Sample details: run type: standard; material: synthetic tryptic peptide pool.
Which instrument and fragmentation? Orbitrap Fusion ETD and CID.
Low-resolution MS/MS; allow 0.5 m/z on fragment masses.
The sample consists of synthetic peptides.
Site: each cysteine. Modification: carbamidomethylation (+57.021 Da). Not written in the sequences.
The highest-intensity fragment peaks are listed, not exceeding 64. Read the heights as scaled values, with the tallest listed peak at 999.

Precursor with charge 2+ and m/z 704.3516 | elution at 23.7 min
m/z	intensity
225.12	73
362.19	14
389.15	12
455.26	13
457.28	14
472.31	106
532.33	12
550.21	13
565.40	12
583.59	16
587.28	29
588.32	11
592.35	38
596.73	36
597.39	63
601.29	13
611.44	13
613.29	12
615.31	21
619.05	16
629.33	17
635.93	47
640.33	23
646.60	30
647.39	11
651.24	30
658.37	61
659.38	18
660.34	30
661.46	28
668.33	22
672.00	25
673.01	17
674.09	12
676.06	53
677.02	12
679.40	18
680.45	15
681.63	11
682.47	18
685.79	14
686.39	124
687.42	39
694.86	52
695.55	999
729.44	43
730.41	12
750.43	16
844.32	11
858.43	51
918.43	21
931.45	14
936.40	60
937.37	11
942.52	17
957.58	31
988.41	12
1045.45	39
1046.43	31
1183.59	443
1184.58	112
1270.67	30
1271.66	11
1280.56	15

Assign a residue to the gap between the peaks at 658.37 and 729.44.
The gap is 71.07, which matches alanine (A), residue mass 71.04.

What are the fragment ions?
225.12  b2
472.31  y4
592.35  y11^2
635.93  y12^2
640.33  y6-H2O
651.24  a6
658.37  y6
659.38  y6+i
695.55  precursor-H2O^2
729.44  y7
730.41  y7+i
858.43  y8
918.43  b9-H2O
936.40  b9
937.37  b9+i
957.58  y9
1183.59  y11
1184.58  y11+i
1270.67  y12
1271.66  y12+i

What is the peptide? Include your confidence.
#1 HSPEVEAGEPSLR, probability 99%

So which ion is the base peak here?
The ion precursor-H2O^2 accounts for m/z 695.55: the whole peptide after loss of water.

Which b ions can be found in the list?
b2 and b9.